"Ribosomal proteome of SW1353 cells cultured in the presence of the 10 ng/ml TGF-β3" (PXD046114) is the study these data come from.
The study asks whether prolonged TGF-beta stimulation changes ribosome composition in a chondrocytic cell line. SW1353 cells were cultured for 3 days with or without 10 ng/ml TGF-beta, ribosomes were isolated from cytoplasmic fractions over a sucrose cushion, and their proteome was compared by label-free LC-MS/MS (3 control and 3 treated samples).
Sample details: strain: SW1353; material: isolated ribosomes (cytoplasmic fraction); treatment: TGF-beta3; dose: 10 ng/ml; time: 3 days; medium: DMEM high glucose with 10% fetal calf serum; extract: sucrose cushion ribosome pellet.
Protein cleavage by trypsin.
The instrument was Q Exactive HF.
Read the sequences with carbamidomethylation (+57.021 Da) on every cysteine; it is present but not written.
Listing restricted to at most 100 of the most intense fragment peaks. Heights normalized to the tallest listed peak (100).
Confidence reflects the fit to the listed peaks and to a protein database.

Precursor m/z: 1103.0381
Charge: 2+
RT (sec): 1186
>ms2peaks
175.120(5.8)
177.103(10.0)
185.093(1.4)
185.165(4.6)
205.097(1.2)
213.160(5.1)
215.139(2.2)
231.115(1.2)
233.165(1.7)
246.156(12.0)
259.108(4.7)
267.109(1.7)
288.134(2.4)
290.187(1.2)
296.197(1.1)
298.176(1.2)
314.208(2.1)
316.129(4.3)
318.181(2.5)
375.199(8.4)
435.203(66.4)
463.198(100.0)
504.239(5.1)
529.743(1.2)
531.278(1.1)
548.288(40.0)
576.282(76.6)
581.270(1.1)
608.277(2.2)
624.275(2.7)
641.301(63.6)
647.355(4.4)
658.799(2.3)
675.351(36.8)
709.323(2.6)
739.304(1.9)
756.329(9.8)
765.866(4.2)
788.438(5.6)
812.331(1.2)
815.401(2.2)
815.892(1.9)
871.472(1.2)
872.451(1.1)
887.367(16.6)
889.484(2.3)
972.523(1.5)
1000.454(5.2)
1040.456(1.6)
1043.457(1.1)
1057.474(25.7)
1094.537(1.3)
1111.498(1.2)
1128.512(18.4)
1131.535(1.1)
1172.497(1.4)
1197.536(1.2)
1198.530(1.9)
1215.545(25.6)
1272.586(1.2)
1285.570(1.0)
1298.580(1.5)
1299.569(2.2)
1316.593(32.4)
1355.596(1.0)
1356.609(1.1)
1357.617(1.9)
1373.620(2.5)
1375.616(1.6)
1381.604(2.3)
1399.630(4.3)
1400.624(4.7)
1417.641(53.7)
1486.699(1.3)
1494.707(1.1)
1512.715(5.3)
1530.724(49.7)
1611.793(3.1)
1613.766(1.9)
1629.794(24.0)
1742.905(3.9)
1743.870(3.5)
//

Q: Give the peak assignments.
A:
y1	175.120
FG-CO internal	177.103
IV-CO internal	185.165
FG internal	205.097
IV internal	213.160
LT internal	215.139
a2	231.115
y2	246.156
b2	259.108
HE internal	267.109
a3	288.134
VLT-H2O internal	296.197
VLT internal	314.208
b3	316.129
GFI internal	318.181
y3	375.199
a4	435.203
b4	463.198
y4	504.239
a5	548.288
b5	576.282
y11 2+	608.277
y5-NH3	624.275
y5	641.301
a6	647.355
y12 2+	658.799
b6	675.351
y13 2+	709.323
y6-NH3	739.304
y6	756.329
y14 2+	765.866
b7	788.438
y15 2+	815.401
b8-H2O	871.472
b8-NH3	872.451
y7	887.367
b8	889.484
b9-H2O	972.523
y8	1000.454
y9-NH3	1040.456
y9	1057.474
y10	1128.512
y11-H2O	1197.536
y11	1215.545
y12-H2O	1298.580
y12-NH3	1299.569
y12	1316.593
y13-H2O	1399.630
y13-NH3	1400.624
y13	1417.641
y14-H2O	1512.715
y14	1530.724
y15-H2O	1611.793
y15	1629.794

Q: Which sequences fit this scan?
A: (pyro)-QFGFIVLTTSAGIMDHEEAR [99%]

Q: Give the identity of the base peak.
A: That peak, m/z 463.198, is b4: the first 4 residues (QFGF), charge 1+.

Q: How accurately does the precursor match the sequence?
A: From the calculated m/z, 1103.0359, an error of +2.0 ppm follows.

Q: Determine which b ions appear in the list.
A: b2, b3, b4, b5, b6, b7 and b8.